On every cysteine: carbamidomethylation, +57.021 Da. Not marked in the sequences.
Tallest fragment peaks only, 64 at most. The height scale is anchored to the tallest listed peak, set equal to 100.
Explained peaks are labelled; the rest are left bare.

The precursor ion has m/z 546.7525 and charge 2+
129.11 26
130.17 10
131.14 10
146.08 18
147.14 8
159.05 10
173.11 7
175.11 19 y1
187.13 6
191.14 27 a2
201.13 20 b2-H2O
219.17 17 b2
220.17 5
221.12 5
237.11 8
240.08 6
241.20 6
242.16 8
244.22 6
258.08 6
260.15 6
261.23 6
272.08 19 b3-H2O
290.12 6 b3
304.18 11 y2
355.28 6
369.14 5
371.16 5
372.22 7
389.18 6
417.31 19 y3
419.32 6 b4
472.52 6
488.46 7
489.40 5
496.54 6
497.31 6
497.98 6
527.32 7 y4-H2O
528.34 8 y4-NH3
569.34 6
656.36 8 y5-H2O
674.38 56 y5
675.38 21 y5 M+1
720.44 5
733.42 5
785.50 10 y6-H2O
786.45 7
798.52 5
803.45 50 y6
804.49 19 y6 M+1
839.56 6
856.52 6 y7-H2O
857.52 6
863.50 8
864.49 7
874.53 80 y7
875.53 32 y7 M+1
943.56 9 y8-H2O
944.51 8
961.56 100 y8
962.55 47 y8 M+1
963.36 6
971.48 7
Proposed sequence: MSAEEQLER
Conf.: 85%
Runners-up: other, probability 15%
Mods: none; Intensity explained: 67%; Measured neutral mass: 1091.490 Da; Order taken from the database: E5-Q6

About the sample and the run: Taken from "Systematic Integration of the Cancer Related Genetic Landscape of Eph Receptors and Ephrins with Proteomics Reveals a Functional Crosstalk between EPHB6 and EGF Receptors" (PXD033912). Sample origin: Homo sapiens. Tetracycline-induced Flp-In T-REx HEK293 cells, biotin 24 h, RIPA lysis, streptavidin pulldown, acid elution, SCX spin-tip trypsin digestion, StageTip C18 cleanup; nanoLC C18 90 min gradient, Orbitrap Fusion DDA, HCD, ion trap MS2. Conditions of this sample: strain: HEK293 Flp-In T-REx; material: cells; extract: streptavidin pulldown (BioID). Data acquired on Orbitrap Fusion. MS2 resolution: low (0.5 m/z tolerance).